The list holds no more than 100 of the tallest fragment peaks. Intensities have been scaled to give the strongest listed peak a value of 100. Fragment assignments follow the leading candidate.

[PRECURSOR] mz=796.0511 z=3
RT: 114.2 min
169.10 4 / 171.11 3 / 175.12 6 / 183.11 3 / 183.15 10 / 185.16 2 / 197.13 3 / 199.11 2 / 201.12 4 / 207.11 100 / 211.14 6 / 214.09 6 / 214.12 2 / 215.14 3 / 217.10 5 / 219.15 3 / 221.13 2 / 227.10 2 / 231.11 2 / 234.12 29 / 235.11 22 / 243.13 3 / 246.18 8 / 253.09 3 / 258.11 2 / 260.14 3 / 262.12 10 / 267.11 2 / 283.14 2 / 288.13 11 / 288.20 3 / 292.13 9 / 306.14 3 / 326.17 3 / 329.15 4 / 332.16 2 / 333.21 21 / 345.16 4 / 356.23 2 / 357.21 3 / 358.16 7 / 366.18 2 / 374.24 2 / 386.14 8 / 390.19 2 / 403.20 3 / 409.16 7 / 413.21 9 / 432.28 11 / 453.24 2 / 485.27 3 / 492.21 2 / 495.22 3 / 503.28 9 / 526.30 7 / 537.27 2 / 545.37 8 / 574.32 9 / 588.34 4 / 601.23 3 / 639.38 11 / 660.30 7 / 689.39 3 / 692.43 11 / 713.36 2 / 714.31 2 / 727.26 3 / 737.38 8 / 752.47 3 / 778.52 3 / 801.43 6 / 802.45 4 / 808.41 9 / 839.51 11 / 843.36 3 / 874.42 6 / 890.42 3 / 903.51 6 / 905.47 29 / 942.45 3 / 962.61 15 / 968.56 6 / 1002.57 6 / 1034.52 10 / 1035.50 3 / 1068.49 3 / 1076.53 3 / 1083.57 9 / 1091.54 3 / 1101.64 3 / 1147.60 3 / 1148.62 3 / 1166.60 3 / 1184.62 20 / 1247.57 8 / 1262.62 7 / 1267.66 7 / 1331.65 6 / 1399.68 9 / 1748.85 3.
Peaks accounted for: 246.18 = y2, 374.24 = y3, 503.28 = y4, 574.32 = y5, 737.38 = y6, 808.41 = y7, 905.47 = y8, 453.24 = y8^2, 1034.52 = y9, 1147.60 = y10, 1262.62 = y11, 1399.68 = y12, 874.42 = y15^2, 1076.53 = y19^2, 235.11 = b2, 292.13 = b3, 356.23 = y3-18, 357.21 = y3-17, 485.27 = y4-18, 217.10 = b2-18, 207.11 = a2, 288.13 = FGT-18 internal, 306.14 = FGT internal, 329.15 = AEQ internal, 332.16 = PAY internal, 358.16 = DLE internal, 403.20 = PAYA internal, 492.21 = YAEQ internal, 660.30 = PAYAEQ internal
Best match: SFGTFVNSFHDLEPAYAEQVK (confidence 99%)
Mods: none; Share of listed intensity explained: 44%; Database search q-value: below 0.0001
Probably mixed in: NFM[Oxidation]TDEFFLVSVK/2 at m/z 796.89, with 262.12 = b2, 333.21 = y3, 409.16 = b3, 432.28 = y4, 545.37 = y5, 692.43 = y6, 839.51 = y7, 1083.57 = y9, 1184.62 = y10, 1331.65 = y11

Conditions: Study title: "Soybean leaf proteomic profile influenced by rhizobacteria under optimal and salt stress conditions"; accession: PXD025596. The sample is from Glycine max. Recorded for this sample: material: leaf; setting: growth chamber, vermiculite; time: 28 days after planting. Protease used: trypsin. The instrument used was Q Exactive HF.